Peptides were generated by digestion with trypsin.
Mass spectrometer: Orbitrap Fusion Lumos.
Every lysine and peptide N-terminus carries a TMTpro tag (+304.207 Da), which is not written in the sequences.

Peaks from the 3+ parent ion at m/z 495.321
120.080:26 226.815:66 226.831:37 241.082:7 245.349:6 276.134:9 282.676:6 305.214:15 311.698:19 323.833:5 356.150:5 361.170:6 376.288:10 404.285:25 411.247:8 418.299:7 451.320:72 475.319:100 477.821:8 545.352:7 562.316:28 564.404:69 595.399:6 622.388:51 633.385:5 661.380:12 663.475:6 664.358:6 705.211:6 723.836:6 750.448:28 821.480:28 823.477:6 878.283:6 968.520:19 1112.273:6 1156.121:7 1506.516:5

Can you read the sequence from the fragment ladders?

The precursor, m/z 495.321 with charge state 3+, has neutral mass 1482.941 Da.

y ladder as read from the C-terminus, with water plus a proton (19.018) as the base:
y1 451.320: +432.302 = K(+304.21)
y2 564.404: +113.084 = L/I
y3 663.475: +99.071 = V
From the final y ion to the whole peptide (MH+): 820.47 = a gap of unknown composition

Start at 1.007 (a proton) and follow the b series from the N-terminus:
b1 404.285: +403.278 = V with the terminal +304.21
b2 475.319: +71.034 = A
b3 622.388: +147.069 = F
b4 750.448: +128.060 = Q
b5 821.480: +71.032 = A
Taking water and the last b ion from MH+ leaves 644.46 = a gap of unknown composition

Spectrum assigned to VAFQAVIK (calc. 1482.942 Da). The ladders do not distinguish L from I.

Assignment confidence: 0.99
Labelled peaks: y(1) = 451.320, y(2) = 564.404, y(3) = 663.475, b(1) = 404.285, b(2) = 475.319, b(3) = 622.388, b(4) = 750.448, b(5) = 821.480, a(1) = 376.288, int(FQ) = 276.134, F immonium = 120.080, cleaved tag = 305.214